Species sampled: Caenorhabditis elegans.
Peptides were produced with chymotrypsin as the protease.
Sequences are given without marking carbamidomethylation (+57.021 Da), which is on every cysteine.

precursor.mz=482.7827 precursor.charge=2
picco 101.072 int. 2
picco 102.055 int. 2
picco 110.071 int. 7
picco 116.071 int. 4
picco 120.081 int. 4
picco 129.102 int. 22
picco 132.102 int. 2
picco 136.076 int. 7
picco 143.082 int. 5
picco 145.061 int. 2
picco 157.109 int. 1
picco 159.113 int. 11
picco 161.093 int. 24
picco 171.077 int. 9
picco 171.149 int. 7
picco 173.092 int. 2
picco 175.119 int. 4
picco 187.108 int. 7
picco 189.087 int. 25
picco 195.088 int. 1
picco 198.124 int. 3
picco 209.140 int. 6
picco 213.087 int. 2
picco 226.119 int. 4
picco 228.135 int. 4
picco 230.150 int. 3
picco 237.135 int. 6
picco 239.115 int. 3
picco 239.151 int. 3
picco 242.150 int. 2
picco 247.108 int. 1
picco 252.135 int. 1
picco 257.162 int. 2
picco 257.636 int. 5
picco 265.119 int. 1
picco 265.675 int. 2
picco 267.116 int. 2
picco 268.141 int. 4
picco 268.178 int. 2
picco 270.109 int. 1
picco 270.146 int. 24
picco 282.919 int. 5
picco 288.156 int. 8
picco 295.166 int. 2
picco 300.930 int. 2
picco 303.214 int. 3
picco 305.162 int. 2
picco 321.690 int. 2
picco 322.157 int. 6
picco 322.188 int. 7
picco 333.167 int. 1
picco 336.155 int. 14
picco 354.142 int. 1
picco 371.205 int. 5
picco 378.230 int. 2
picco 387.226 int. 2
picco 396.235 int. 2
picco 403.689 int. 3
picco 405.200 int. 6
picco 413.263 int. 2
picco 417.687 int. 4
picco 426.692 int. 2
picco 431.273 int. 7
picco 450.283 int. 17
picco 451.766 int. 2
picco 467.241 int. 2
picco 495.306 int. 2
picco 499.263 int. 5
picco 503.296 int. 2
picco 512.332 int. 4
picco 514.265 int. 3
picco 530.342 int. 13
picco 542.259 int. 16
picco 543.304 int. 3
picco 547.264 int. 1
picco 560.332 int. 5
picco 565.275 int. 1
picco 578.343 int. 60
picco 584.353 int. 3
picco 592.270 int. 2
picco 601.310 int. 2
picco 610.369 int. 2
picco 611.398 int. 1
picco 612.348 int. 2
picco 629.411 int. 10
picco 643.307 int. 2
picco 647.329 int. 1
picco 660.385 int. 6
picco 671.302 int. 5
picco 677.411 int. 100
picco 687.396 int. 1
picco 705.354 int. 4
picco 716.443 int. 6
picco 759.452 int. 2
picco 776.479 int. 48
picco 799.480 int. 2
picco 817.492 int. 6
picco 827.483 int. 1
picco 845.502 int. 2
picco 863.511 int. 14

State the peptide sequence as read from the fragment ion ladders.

The 2+ precursor at m/z 482.7827 corresponds to a neutral mass of 963.551 Da.

For the y series, read from the C-terminus and start from water plus a proton (19.018):
y2 322.188: +303.170 = possibly F + R (order not shown)
y3 450.283: +128.095 = K
y4 578.343: +128.060 = Q
y5 677.411: +99.068 = V
y6 776.479: +99.068 = V
y7 863.511: +87.032 = S
Last y ion to whole peptide (MH+): 101.05 = T

b ladder from the N-terminus, baseline proton = 1.007:
b2 189.087: +188.080 = possibly G + M, or S + T (order not shown)
b3 288.156: +99.069 = V
b4 387.226: +99.070 = V
b(n) 799.480: +412.254 = a stretch that the mass alone does not identify
Mass difference, last b ion to MH+ minus H2O: 147.07 = F

The complement of y 322.188 lies 156.10 from b 799.480: R

matched_peptide = TSVVQKRF; calculated_mass = 963.550 Da.

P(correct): 99%
Identified fragments: imm Q 101.072, imm F 120.081, internal SV-CO 159.113, a2 161.093, b2-H2O 171.077, internal SV 187.108, b2 189.087, internal VQ 228.135, internal QK 257.162, b3-H2O 270.146, b3 288.156, y2-NH3 305.162, y2 322.188, b4 387.226, internal QKR 413.263, y3 450.283, internal VQKR 512.332, y4-H2O 560.332, y4 578.343, y5-NH3 660.385, y5 677.411, y6-NH3 759.452, y6 776.479, b7 799.480, y7-H2O 845.502, y7 863.511